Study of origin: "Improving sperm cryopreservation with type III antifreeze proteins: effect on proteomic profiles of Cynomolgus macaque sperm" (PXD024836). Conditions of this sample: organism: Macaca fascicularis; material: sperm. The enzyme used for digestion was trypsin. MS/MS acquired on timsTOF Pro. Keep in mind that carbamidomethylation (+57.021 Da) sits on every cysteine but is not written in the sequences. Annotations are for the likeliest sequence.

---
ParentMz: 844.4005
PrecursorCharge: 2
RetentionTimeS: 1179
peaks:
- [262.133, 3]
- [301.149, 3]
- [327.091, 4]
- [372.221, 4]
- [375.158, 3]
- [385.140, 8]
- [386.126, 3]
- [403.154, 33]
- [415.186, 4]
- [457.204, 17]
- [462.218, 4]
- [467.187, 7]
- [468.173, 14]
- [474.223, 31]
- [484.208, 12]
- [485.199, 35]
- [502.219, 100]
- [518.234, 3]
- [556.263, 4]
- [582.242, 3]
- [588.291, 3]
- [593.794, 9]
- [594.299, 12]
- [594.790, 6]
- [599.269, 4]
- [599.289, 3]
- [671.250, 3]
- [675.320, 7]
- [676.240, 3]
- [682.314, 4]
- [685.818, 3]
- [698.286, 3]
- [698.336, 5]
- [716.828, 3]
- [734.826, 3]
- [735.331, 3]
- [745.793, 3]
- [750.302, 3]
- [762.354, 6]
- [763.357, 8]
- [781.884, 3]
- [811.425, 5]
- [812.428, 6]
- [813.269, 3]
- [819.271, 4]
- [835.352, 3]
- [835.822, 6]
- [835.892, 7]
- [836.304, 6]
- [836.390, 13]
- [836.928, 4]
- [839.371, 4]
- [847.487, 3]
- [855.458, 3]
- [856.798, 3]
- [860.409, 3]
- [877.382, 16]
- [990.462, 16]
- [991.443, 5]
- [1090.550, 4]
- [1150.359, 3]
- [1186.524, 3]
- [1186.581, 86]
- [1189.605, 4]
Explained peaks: 372.22 [y3], 588.29 [y5], 675.32 [y6], 762.35 [y7], 877.38 [y8], 990.46 [y9], 1186.58 [y11], 593.79 [y11++], 403.15 [b4], 502.22 [b5], 599.27 [b6], 698.34 [b7], 811.43 [b8], 385.14 [b4-H2O], 386.13 [b4-NH3], 484.21 [b5-H2O], 485.20 [b5-NH3], 582.24 [b6-NH3], 375.16 [a4], 474.22 [a5], 835.89 [precursor-NH3++], 301.15 [int SNV], 415.19 [int NSNV], 594.30 [y11++ iso1], 836.39 [precursor-NH3++ iso1]
Top candidate: SNSNVPVLDSSESPQK
P(correct): 99%
Mods: none; Monoisotopic mass: 1686.8061 Da; Precursor mass error: -11.6 ppm; Bond coverage: 9 of 15; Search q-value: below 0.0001